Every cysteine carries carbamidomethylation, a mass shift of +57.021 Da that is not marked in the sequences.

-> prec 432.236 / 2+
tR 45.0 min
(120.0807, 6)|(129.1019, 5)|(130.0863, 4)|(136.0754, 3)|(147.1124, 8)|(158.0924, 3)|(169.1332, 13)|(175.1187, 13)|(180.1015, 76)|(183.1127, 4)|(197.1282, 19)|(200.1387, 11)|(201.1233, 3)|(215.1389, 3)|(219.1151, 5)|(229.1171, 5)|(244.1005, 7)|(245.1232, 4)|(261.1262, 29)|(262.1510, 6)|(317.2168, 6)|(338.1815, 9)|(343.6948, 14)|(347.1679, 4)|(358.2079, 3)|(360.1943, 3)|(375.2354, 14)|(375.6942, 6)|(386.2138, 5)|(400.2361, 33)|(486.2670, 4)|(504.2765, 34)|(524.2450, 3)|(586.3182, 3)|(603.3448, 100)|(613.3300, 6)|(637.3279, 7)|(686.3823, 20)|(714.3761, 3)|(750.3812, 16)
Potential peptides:
1) LM(ox)VELSR, probability 99%
PTMs: oxidation on M2 | Elemental formula: C36H66N10O12S | Theoretical neutral mass: 862.4582 Da | Explained intensity: 64% | Backbone bonds with an ion: 6 of 6 | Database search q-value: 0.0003 | Protein match: T-complex protein 1 subunit epsilon (AXG93_392s1240, A0A176WSJ9) | Species: Marchantia polymorpha | Neutral mass: 862.457 Da | Residues the ladder does not order: none
Identified fragments:
y1-NH3 158.0924
y1 175.1187
internal LS-H2O 183.1127
b2-CH4SO 197.1282
internal LS 201.1233
internal VE 229.1171
y2-NH3 245.1232
b2 261.1262
y2 262.1510
y6-CH4SO^2+ 343.6948
y3-NH3 358.2079
b3 360.1943
y3 375.2354
y6^2+ 375.6942
p-CH4SO^2+ 400.2361
y4-H2O 486.2670
y4 504.2765
y5-NH3 586.3182
y5 603.3448
y6-CH4SO 686.3823
y6 750.3812

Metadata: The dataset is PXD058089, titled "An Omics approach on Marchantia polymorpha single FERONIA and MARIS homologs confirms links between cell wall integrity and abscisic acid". organism=Marchantia polymorpha. Sample conditions: run type: fraction series; material: thallus with rhizoids; pooled conditions: Tak-1, Tak-2, Mpfer-1, Mpmri-1; extract: strong cation exchange fractionation; fraction: SCX fraction 7. Enzymatic digestion was performed using trypsin. The spectra come from Q Exactive Plus, and fragmentation was by HCD.